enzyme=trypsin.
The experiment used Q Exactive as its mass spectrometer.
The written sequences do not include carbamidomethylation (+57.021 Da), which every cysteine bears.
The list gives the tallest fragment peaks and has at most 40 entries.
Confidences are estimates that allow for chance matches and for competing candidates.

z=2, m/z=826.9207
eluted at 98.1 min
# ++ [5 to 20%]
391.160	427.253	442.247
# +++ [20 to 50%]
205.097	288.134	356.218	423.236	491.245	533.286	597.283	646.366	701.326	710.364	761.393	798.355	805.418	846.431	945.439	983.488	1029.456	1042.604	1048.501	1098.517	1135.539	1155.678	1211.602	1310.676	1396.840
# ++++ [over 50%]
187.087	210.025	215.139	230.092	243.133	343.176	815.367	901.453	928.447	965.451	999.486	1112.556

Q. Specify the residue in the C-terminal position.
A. K = lysine.

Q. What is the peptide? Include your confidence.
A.
1. (+43.01)-WLVLDHNQITNEK: 0.85

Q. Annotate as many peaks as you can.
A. 230.092 [b1] | 343.176 [b2] | 442.247 [b3] | 491.245 [y4] | 846.431 [y7] | 983.488 [y8] | 1098.517 [y9] | 1211.602 [y10] | 1310.676 [y11]

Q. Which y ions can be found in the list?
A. y4, y7, y8, y9, y10 and y11.